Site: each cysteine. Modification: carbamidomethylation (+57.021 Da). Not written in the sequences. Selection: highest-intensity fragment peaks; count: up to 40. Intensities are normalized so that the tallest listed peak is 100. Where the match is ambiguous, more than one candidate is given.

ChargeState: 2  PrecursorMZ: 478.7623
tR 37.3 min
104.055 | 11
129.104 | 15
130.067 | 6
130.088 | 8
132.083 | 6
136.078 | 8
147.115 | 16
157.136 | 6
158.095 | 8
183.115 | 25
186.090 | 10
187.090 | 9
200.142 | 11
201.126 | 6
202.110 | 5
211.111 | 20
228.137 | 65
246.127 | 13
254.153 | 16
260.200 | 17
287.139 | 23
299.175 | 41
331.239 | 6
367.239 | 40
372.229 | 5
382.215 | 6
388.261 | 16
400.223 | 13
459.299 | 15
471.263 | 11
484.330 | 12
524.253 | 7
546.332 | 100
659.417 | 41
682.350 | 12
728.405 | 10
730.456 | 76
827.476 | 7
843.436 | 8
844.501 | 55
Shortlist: {"LDDEPVLR": 0.90}
Mods: none
Molecular formula: C41H69N11O15
Calculated monoisotopic mass: 955.4975 Da
Mass error: +13.1 ppm
Matched intensity: 8%
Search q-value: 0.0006
Measured neutral mass: 955.510 Da
Order taken from the database: D3-E4, P5-R8
Annotation: 158.095 y1-NH3+ | 201.126 a2+ | 211.111 b2-H2O+ | 484.330 y4+ | 728.405 y6+ | 843.436 y7+

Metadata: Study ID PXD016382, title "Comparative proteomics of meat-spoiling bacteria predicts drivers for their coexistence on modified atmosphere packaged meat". Experimental condition: material: bacterial cells; medium: meat simulation medium; time: exponential growth phase. Proteins were cut into peptides with trypsin. The peptide ions were fragmented by HCD; the mass spectrometer was Q Exactive HF-X.